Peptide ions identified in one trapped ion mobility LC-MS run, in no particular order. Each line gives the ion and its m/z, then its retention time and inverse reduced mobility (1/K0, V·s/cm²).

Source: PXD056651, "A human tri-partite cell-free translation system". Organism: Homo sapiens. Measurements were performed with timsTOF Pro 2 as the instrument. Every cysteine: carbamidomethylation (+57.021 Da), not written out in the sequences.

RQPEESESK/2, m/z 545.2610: 5.2 min, 1/K0 0.831
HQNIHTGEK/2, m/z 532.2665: 3.8 min, 1/K0 0.830
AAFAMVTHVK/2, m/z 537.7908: 40.4 min, 1/K0 0.892
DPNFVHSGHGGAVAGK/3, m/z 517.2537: 20.1 min, 1/K0 0.825
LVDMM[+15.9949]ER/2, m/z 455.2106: 25.0 min, 1/K0 0.797
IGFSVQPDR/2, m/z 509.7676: 48.4 min, 1/K0 0.818
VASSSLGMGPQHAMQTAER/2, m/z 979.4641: 40.0 min, 1/K0 1.164
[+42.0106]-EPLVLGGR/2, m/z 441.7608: 31.8 min, 1/K0 0.773
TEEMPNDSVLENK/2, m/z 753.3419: 44.4 min, 1/K0 0.999
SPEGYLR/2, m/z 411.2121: 24.9 min, 1/K0 0.767
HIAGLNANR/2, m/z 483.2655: 15.1 min, 1/K0 0.828
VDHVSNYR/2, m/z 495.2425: 10.2 min, 1/K0 0.828
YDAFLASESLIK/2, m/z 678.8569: 81.8 min, 1/K0 0.960
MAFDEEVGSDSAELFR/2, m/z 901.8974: 82.1 min, 1/K0 1.081
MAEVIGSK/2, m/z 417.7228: 24.3 min, 1/K0 0.752
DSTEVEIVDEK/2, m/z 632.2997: 42.3 min, 1/K0 0.907
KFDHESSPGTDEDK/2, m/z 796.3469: 9.8 min, 1/K0 1.000
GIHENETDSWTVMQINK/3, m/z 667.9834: 60.1 min, 1/K0 0.934
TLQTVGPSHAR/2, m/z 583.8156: 15.2 min, 1/K0 0.915
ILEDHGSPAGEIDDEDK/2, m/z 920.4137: 37.0 min, 1/K0 1.054
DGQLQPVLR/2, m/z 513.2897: 46.6 min, 1/K0 0.832
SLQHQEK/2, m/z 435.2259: 2.6 min, 1/K0 0.773
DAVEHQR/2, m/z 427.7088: 5.7 min, 1/K0 0.755
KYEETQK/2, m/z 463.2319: 3.9 min, 1/K0 0.778
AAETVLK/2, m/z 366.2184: 18.4 min, 1/K0 0.721
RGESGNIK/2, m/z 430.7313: 4.0 min, 1/K0 0.764
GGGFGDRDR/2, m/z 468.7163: 9.2 min, 1/K0 0.792
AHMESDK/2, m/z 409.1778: 0.6 min, 1/K0 0.731
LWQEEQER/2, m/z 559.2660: 25.1 min, 1/K0 0.870
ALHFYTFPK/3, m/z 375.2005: 59.1 min, 1/K0 0.746
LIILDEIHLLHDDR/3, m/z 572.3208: 89.2 min, 1/K0 0.855
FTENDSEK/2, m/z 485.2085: 9.8 min, 1/K0 0.822
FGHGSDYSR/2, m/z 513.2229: 10.7 min, 1/K0 0.833
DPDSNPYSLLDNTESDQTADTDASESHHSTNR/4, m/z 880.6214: 56.7 min, 1/K0 1.012
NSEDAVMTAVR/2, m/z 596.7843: 39.2 min, 1/K0 0.886
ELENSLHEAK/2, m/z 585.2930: 17.5 min, 1/K0 0.925
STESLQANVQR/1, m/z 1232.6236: 23.6 min, 1/K0 1.540
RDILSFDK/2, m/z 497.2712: 44.2 min, 1/K0 0.832
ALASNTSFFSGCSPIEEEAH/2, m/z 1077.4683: 77.6 min, 1/K0 1.191
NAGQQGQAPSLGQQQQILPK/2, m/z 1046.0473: 54.7 min, 1/K0 1.170
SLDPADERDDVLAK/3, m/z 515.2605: 42.8 min, 1/K0 0.810
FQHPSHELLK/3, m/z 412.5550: 21.5 min, 1/K0 0.772
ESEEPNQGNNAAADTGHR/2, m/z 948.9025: 10.4 min, 1/K0 1.075
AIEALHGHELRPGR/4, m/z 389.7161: 23.9 min, 1/K0 0.722